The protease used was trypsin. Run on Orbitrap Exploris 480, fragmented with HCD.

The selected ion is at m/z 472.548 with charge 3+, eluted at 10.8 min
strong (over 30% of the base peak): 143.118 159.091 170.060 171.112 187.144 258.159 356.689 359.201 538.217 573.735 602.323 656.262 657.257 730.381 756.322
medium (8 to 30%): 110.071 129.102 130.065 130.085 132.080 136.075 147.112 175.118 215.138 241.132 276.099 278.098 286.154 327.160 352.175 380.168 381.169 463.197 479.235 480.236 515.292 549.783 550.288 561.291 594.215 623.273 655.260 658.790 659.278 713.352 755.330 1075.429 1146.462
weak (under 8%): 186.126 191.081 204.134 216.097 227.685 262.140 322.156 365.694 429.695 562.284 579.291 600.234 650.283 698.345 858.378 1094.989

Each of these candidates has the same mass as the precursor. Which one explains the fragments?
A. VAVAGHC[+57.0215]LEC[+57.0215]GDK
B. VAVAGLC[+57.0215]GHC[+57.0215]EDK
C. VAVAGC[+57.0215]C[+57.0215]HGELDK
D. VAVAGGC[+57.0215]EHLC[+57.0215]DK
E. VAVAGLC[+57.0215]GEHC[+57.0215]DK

The answer is VAVAGC[+57.0215]C[+57.0215]HGELDK, option C.

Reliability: 0.99
Matched peaks: 147.112 = y1, 262.140 = y2, 561.291 = y5, 698.345 = y6, 858.378 = y7, 429.695 = y7²⁺, 1075.429 = y9, 538.217 = y9²⁺, 1146.462 = y10, 573.735 = y10²⁺, 623.273 = y11²⁺, 658.790 = y12²⁺, 171.112 = b2, 129.102 = y1-H2O, 130.085 = y1-NH3, 650.283 = y12-NH3²⁺, 143.118 = a2, 110.071 = imm. H